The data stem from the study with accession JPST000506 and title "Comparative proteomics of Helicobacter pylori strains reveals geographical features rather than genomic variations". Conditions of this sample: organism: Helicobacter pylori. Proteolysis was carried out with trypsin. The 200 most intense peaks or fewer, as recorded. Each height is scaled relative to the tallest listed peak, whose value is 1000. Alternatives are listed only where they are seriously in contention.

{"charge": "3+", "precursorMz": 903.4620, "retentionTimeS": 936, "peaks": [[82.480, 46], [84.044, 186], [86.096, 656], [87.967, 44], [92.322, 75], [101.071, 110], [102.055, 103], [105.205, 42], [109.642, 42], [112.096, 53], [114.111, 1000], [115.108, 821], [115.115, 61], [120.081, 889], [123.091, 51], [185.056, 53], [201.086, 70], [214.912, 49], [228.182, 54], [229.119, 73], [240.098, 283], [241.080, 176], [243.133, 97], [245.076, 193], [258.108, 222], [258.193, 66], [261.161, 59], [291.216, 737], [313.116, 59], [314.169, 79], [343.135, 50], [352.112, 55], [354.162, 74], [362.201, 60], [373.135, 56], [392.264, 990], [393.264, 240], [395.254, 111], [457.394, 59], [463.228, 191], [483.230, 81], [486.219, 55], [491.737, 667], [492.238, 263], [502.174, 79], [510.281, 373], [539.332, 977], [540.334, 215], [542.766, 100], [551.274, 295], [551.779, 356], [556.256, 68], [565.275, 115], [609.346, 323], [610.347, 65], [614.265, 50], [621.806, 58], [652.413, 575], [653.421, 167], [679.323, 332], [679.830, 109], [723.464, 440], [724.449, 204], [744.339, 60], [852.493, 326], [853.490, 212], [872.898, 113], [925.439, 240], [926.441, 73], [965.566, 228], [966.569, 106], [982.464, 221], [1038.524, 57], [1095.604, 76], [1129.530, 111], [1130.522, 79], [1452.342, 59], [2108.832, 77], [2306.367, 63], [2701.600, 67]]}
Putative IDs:
* [iTRAQ4plex]-LHDVNSDGFLDEQELEALFTK[iTRAQ4plex] - 99%
Chemical formula: C115[13C]6H186N28[15N]2O40
Precursor error: +2.1 ppm
Order not shown by the fragments: S6-D7, E12-E14
Annotation:
84.044 immonium E-H2O
86.096 immonium L/I
101.071 immonium Q
102.055 immonium E
114.111 reporter
115.108 reporter
115.115 reporter
120.081 immonium F
201.086 int EA
229.119 int LD
240.098 int EQ-H2O
243.133 int EL
245.076 int DE
258.108 int EQ
258.193 b1
261.161 y3-H2O^2+
291.216 y1
314.169 int LEA
362.201 b5^2+
373.135 int DEQ
392.264 y2
393.264 y2 M+1
395.254 b2
463.228 b7^2+
483.230 b8-NH3^2+
486.219 int LDEQ
491.737 b8^2+
492.238 b8^2+ M+1
502.174 int DEQE
510.281 b3
539.332 y3
540.334 y3 M+1
565.275 b9^2+
609.346 b4
610.347 b4 M+1
621.806 b10^2+
652.413 y4
653.421 y4 M+1
679.323 b11^2+
679.830 b11^2+ M+1
723.464 y5
852.493 y6
853.490 y6 M+1
925.439 b7
926.441 b7 M+1
965.566 y7
966.569 y7 M+1
982.464 b8
1129.530 b9